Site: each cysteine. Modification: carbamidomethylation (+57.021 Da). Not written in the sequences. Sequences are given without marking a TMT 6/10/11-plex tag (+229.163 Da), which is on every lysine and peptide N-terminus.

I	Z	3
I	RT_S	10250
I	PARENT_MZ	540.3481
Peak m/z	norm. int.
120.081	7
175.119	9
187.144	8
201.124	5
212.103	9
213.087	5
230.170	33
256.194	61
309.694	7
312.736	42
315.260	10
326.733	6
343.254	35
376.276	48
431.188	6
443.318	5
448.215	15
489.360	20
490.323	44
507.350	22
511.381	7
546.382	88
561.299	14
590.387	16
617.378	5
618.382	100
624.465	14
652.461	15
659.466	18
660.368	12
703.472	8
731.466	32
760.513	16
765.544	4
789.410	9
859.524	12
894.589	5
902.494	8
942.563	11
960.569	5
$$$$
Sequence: LFQLQTLGLK
Posterior probability: 99%
PTMs: only the fixed ones | Bonds covered: 9 of 9 | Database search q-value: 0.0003 | Neutral mass: 1618.022 Da
Ion assignments: imm F at 120.08, cleaved tag at 230.17, a1+ at 315.26, b1+ at 343.25, y1+ at 376.28, y2+ at 489.36, b2+ at 490.32, y3+ at 546.38, a3+ at 590.39, b3+ at 618.38, y4+ at 659.47, a4+ at 703.47, b4+ at 731.47, y5+ at 760.51, b5+ at 859.52, b6-H2O+ at 942.56, b6+ at 960.57

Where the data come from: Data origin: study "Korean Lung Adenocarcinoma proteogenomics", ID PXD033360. Taxon: Homo sapiens. Experimental condition: material: lung tissue; clinical group: never-smoker lung adenocarcinoma without EGFR or ALK alteration; extract: tryptic peptides, high-pH reversed-phase fraction, global proteome; fraction: 11. Digestion of the proteins employed trypsin. Acquisition: HCD on Q Exactive.